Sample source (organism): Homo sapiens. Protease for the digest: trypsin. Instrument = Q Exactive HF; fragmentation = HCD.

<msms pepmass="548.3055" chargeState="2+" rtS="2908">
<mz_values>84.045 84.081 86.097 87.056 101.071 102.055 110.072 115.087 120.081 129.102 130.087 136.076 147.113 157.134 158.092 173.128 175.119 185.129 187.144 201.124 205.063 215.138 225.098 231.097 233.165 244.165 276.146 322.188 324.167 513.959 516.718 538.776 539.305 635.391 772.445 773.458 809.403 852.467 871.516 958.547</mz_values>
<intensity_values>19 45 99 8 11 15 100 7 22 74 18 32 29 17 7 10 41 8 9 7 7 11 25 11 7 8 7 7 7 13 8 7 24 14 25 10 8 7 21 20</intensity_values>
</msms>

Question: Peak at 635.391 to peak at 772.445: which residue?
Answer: The match is histidine (H): gap 137.054, residue mass 137.059.

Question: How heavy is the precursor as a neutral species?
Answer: Take the m/z, subtract 1.00728, multiply what remains by 2, and you get 1094.596 Da.

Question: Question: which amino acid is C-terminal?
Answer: Arginine [R].

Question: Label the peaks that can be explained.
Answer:
m/z 175.119: y(1) +R
m/z 322.188: y(2) +F
m/z 635.391: y(5) +TLV
m/z 772.445: y(6) +H
m/z 871.516: y(7) +V
m/z 958.547: y(8) +S
m/z 225.098: b(2) +HS
m/z 324.167: b(3) +V
m/z 158.092: y(1)-NH3
m/z 539.305: prec-H2O^2
m/z 187.144: int(TL-CO)
m/z 215.138: int(TL)
m/z 86.097: L/I immonium
m/z 110.072: H immonium
m/z 120.081: F immonium

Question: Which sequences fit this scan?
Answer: {"HSVHTLVFR": 0.99}

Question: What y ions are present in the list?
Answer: y1, y2, y5, y6, y7 and y8.